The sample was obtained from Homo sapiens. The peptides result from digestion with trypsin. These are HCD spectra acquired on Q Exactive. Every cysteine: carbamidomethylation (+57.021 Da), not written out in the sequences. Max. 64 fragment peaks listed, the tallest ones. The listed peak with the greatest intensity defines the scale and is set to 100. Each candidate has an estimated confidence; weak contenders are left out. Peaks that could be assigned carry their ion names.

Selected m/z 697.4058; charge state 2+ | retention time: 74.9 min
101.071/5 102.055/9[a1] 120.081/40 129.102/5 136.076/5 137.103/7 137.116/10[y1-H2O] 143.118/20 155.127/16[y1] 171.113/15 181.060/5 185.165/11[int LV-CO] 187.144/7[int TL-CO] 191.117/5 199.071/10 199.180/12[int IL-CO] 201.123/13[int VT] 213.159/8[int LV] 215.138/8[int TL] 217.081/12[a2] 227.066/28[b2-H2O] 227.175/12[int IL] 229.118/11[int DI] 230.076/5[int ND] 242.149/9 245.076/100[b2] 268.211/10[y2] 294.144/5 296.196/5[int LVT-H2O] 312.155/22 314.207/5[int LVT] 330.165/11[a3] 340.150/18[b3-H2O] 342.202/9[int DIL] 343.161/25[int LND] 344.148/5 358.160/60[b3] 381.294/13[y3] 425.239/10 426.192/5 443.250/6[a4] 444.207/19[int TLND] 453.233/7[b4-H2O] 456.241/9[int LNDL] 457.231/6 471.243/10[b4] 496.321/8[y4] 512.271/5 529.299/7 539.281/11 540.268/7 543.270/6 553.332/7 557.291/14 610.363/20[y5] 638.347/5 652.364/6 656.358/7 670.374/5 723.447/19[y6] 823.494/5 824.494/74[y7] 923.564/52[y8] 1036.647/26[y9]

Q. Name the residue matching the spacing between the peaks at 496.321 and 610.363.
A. The observed gap, 114.042, agrees with the residue mass of asparagine (N), 114.043.

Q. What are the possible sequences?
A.
1) EDILVTLNDLIK[+8.0142] (high, 99%)

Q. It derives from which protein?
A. Cytoskeleton-associated protein 2 (CKAP2, Q8WWK9), residues 441 to 452.

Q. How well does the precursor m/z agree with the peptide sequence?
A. The calculated value is m/z 697.4050, and the resulting error is +1.1 ppm.

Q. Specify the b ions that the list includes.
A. b2, b3 and b4.